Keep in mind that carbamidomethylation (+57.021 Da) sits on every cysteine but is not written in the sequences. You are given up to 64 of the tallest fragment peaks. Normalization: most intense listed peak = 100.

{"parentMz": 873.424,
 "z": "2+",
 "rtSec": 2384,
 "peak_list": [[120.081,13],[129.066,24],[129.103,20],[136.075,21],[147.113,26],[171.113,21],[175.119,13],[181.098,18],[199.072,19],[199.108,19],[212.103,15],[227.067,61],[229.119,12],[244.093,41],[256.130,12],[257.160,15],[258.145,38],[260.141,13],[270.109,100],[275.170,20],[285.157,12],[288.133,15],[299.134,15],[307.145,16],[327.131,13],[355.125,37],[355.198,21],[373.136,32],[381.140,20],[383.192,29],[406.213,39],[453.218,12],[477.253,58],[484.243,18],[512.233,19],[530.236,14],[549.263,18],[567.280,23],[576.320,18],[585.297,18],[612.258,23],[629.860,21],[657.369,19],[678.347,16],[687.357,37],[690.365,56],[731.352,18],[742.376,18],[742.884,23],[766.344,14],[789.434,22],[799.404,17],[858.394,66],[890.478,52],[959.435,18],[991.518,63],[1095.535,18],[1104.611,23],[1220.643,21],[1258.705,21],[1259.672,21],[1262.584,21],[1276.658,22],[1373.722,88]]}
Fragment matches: {"270.109": "int(PGD)", "1373.722": "y13+", "991.518": "y9+", "227.067": "b2-H2O+", "477.253": "y4+", "690.365": "y6+", "890.478": "y8+", "244.093": "int(DQ)", "406.213": "y3+", "258.145": "y2-NH3+", "687.357": "y13++", "355.125": "b3-H2O+", "373.136": "b3+", "383.192": "int(PGDL)", "147.113": "y1+", "742.884": "y14-NH3++", "1104.611": "y10+", "1276.658": "y12+", "789.434": "y7+", "171.113": "int(VA)", "275.170": "y2+", "129.103": "y1-H2O+", "484.243": "int(PGDLT)", "576.320": "y5+", "742.376": "y14-H2O++", "678.347": "y13-H2O++", "257.160": "y2-H2O+", "229.119": "int(DL)", "285.157": "int(NVA)"}
Peptide call: EDQPGDLTTVNVAMQK - 99%
Modified residues: none; Chemical formula: C72H120N20O28S; Calculated monoisotopic mass: 1744.8302 Da; Bonds covered: 12 of 15

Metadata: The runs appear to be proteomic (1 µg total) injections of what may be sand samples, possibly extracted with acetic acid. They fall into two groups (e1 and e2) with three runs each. Peptides were produced with trypsin as the protease. MS2 fragmentation method: HCD.